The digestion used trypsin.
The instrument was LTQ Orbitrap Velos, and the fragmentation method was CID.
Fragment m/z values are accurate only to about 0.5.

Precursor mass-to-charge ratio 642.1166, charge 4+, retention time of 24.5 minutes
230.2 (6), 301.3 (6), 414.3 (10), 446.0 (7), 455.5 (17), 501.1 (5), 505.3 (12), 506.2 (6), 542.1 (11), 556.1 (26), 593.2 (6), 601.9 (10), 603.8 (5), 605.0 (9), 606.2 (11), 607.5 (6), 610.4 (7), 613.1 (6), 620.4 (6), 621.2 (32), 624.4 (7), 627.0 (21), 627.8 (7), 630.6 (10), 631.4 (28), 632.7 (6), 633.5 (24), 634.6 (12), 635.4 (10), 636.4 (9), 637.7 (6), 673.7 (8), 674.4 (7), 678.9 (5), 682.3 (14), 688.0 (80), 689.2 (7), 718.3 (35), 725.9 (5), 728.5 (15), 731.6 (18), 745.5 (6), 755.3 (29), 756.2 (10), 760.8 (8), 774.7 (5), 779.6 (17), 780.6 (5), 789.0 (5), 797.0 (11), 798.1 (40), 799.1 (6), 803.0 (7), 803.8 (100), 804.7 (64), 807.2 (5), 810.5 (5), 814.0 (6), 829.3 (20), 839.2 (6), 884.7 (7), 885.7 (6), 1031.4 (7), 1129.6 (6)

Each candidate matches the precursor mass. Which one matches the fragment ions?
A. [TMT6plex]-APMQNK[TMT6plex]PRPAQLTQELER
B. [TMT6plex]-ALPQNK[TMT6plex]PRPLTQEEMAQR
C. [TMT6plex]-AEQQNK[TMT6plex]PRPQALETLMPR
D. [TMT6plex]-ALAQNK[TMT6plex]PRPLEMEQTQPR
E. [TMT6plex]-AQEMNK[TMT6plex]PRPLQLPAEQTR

B; [TMT6plex]-ALPQNK[TMT6plex]PRPLTQEEMAQR. Matches among the b and y ions: 8 for A, 17 for B, 6 for C, 11 for D and 9 for E.

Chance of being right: 0.98
Assignments: 301.3 is b1, 414.3 is b2, 505.3 is y4, 556.1 is b6++, 601.9 is y10++ or b12+++, 688.0 is b14+++, 718.3 is y16+++, 728.5 is y12++, 745.5 is y6-H2O, 755.3 is b16+++, 798.1 is b17+++, 829.3 is b11-H2O++, 1031.4 is b14++